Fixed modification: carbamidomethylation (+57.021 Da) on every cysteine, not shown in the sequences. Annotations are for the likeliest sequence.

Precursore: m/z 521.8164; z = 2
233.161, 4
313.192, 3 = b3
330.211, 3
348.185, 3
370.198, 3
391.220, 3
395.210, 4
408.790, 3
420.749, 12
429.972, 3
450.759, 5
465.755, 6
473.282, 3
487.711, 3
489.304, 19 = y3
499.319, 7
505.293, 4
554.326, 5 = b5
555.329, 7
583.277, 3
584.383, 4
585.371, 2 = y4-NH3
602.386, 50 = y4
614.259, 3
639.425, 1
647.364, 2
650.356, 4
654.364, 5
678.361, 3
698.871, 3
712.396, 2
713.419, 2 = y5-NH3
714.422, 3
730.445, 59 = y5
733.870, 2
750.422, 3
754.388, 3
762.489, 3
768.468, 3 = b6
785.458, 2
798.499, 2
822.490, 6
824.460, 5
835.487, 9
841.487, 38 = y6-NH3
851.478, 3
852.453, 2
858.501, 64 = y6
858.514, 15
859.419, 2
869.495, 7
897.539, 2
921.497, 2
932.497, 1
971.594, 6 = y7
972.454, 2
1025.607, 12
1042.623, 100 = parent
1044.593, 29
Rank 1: ALQQLK(hib)QK
Confidence: 0.85
Runners-up: ALQQLKQK(hib) (prob. 0.05)
The site of the modification is ambiguous.
Mods: hydroxyisobutyrylation on K6; Chemical formula: C46H83N13O14; Error: +0.0 ppm; Share of listed intensity explained: 62%; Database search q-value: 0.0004; Source protein: Twinfilin-2 (Twf2, Q9Z0P5); Position in protein: 189-196; Neutral mass: 1041.618 Da; Stretches of unproven order: Q7-K8

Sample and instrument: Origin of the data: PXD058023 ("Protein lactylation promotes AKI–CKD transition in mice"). In terms of species, the sample is from Mus musculus. Conditions of this sample: material: kidney. Protease used: trypsin. Instrument for these spectra: timsTOF Pro. Fragments with a clear isotope pattern were recalculated as singly charged ions.